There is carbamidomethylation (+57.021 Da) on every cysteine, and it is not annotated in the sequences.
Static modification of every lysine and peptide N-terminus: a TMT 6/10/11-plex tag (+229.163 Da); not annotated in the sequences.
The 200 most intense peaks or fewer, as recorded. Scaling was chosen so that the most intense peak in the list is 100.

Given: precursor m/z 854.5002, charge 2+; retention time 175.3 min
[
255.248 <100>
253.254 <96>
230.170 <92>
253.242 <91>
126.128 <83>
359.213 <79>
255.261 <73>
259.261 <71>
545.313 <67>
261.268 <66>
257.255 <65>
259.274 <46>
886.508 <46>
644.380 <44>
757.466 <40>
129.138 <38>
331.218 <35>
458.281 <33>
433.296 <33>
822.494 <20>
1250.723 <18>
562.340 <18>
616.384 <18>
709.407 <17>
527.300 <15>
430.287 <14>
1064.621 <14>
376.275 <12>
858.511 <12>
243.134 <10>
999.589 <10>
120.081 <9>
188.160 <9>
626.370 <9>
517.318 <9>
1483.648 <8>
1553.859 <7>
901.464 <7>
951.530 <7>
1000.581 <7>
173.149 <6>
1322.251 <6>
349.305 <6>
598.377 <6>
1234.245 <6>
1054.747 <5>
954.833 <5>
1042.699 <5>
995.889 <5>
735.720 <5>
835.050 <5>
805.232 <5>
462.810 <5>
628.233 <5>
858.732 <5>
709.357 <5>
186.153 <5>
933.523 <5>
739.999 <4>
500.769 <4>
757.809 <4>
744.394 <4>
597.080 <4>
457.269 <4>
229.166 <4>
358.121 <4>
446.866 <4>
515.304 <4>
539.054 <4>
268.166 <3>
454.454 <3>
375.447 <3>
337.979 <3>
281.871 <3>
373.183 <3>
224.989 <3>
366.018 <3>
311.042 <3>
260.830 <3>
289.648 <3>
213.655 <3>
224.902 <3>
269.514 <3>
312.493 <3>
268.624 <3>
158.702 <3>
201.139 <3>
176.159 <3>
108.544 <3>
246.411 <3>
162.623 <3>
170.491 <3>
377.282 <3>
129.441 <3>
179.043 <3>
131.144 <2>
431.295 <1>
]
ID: EVSVLELFEGK (near certain, 99%)
Elemental formula: C73[13C]8H132N14[15N]2O23
Explained intensity: 48%
Protein: ER membrane protein complex subunit 1 (MGAL_10B057739, A0A8B6GS44)
Residues whose order the peaks leave open: none
Fragment ions: 376.275 -> y1, 433.296 -> y2, 562.340 -> y3, 709.407 -> y4, 822.494 -> y5, 951.530 -> y6, 1064.621 -> y7, 1250.723 -> y9, 359.213 -> b1, 458.281 -> b2, 545.313 -> b3, 644.380 -> b4, 757.466 -> b5, 886.508 -> b6, 999.589 -> b7, 933.523 -> y6-H2O, 527.300 -> b3-H2O, 626.370 -> b4-H2O, 331.218 -> a1, 430.287 -> a2, 517.318 -> a3, 616.384 -> a4, 858.511 -> a6, 120.081 -> imm. F, 230.170 -> intact tag, 126.128 -> reporter, 129.138 -> reporter, 131.144 -> reporter, 377.282 -> y1 13C

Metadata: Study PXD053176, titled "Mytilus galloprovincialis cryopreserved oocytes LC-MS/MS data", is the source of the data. The sample comes from Mytilus galloprovincialis. Proteolysis: trypsin. Measured on LTQ Orbitrap Elite.